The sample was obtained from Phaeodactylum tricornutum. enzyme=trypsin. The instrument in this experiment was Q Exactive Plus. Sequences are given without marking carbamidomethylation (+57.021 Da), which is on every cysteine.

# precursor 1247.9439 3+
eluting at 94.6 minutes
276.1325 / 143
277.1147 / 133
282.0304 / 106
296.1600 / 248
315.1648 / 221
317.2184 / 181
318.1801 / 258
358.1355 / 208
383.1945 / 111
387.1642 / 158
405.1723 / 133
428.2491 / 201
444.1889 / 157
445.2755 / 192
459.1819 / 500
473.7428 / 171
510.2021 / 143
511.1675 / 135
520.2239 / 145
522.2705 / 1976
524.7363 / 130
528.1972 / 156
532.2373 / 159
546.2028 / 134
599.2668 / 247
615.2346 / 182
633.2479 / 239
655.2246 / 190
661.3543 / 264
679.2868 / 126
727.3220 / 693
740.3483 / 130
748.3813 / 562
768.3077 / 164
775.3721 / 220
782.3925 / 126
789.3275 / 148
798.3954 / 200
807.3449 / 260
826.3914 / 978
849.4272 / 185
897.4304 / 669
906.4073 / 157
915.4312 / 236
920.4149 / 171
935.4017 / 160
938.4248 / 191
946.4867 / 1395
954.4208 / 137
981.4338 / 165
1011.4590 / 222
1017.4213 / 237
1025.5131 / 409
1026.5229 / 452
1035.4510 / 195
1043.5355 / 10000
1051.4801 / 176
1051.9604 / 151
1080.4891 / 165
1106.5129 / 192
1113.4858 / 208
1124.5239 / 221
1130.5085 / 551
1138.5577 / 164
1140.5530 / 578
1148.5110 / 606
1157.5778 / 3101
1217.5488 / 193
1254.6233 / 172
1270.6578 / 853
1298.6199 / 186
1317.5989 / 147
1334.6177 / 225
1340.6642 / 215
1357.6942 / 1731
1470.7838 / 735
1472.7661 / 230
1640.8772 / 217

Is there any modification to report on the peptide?
None.

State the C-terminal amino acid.
K (lysine).

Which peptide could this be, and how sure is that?
NQDTSSGPFTLSVDTFEQFGLLSLNPPTSSEQVAK
Assignment confidence: very high, 99%

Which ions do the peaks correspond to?
QF internal at 276.1325; PPT internal at 296.1600; SLN internal at 315.1648; y3 at 317.2184; FGL internal at 318.1801; b3 at 358.1355; PPTS internal at 383.1945; y4-NH3 at 428.2491; y4 at 445.2755; b4 at 459.1819; y9 2+ at 473.7428; y10 2+ at 522.2705; b5-H2O at 528.1972; PPTSSE internal at 599.2668; b6-H2O at 615.2346; b6 at 633.2479; y6 at 661.3543; y7 at 748.3813; y8 at 849.4272; y9 at 946.4867; b10-H2O at 1017.4213; y10-H2O at 1025.5131; y10-NH3 at 1026.5229; b10 at 1035.4510; y10 at 1043.5355; b11-H2O at 1130.5085; y21-NH3 2+ at 1138.5577; y11-NH3 at 1140.5530; b11 at 1148.5110; y11 at 1157.5778; b12-H2O at 1217.5488; y12 at 1270.6578; b13-NH3 at 1317.5989; b13 at 1334.6177; y13-NH3 at 1340.6642; y13 at 1357.6942; y14 at 1470.7838; y16 at 1640.8772

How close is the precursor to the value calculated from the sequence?
Error in ppm: +1.1 (calculated m/z 1247.9425).

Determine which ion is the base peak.
You are looking at y10 at m/z 1043.5355, which corresponds to the last 10 residues (PPTSSEQVAK), charge 1+.

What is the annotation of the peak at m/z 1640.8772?
m/z 1640.8772 is y16: the last 16 residues (GLLSLNPPTSSEQVAK), charge 1+.

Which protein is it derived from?
Lipoprotein, type 6 (PHATRDRAFT_54971, B7G935), residues 400 to 434.